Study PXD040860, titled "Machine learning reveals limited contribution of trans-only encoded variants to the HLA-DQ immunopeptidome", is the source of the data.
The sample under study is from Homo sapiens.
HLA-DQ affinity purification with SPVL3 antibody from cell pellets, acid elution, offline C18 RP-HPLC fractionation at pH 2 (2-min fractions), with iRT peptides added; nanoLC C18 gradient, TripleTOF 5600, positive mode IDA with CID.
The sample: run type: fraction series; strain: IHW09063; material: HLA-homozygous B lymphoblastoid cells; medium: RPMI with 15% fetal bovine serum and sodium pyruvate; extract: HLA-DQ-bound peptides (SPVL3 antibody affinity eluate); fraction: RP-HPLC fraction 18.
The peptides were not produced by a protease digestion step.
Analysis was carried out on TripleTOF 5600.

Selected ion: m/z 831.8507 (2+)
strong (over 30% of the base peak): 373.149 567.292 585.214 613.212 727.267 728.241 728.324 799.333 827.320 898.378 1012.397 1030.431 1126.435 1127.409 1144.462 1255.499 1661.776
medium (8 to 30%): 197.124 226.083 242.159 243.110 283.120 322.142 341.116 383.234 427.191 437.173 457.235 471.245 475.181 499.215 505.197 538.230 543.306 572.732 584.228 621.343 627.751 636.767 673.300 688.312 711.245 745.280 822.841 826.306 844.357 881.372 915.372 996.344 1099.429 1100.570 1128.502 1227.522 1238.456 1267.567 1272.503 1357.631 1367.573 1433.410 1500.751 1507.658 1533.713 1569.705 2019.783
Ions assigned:
- b2 +QN, 243.110
- b6, 745.280
- b7 +V, 844.357
- b8 +A, 915.372
- b9 +D, 1030.431
- b10 +N, 1144.462
- b10++, 572.732
- b11 +Q, 1272.503
- b11++, 636.767
- b2-NH3, 226.083
- b3-NH3, 373.149
- b4-H2O, 475.181
- b5-NH3, 613.212
- b6-H2O, 727.267
- b6-NH3, 728.241
- b7-NH3, 827.320
- b8-NH3, 898.378
- b9-H2O, 1012.397
- b10-H2O, 1126.435
- b10-NH3, 1127.409
- b11-NH3, 1255.499
- b11-H2O++, 627.751
- b12-H2O, 1367.573
- b14-H2O, 1569.705
- precursor-H2O++, 822.841
ID: QNFCHDVADNQIDSG
Confidence in the match: confident, 99%
Modifications: none; Precursor mass error: +7.7 ppm; Matched intensity: 50%; Cleavages seen: 7 of 14; Source protein: Golgi apparatus protein 1 (GLG1, Q92896); Residues: 701-715